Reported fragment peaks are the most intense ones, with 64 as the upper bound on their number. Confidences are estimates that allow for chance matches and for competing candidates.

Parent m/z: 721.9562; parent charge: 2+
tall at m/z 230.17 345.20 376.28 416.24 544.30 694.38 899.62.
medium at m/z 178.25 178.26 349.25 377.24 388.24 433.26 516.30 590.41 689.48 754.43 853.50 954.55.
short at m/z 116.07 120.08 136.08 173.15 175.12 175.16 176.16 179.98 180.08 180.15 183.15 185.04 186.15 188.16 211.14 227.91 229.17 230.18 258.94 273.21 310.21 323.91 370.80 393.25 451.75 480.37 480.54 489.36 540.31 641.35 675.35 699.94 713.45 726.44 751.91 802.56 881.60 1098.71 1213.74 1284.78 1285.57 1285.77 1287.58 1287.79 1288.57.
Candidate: [TMT6plex]-DAQPLVTLK[TMT6plex]
Match confidence: 99%
Not ruled out: -
Mods: a TMT 6/10/11-plex tag on the N-terminus and a TMT 6/10/11-plex tag on K9; Precursor error: +4.7 ppm; Protein match: Type I phosphodiesterase/nucleotide pyrophosphatase (Dhaf_0625, B8FV45); Position in protein: 289-297; Species: Desulfitobacterium hafniense; Neutral mass: 1441.898 Da
Fragment matches: 376.28 = y(1) | 489.36 = y(2) | 590.41 = y(3) | 689.48 = y(4) | 802.56 = y(5) | 899.62 = y(6) | 1098.71 = y(8) | 345.20 = b(1) | 416.24 = b(2) | 544.30 = b(3) | 641.35 = b(4) | 754.43 = b(5) | 853.50 = b(6) | 954.55 = b(7) | 881.60 = y(6)-H2O | 388.24 = a(2) | 516.30 = a(3) | 726.44 = a(5) | 713.45 = parent-NH3++ | 183.15 = PL-CO internal | 211.14 = PL internal | 310.21 = PLV internal | 230.17 = intact tag

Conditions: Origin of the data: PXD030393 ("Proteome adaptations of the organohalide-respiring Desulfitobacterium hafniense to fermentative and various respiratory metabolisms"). Organism(s): Desulfitobacterium hafniense DCB-2. Recorded for this sample: strain: DCB-2; material: cells; extract: OFF-Gel peptide fraction; fraction: 06. The proteins underwent trypsin digestion. Instrument used: Orbitrap Fusion Lumos. Fragmentation used: HCD.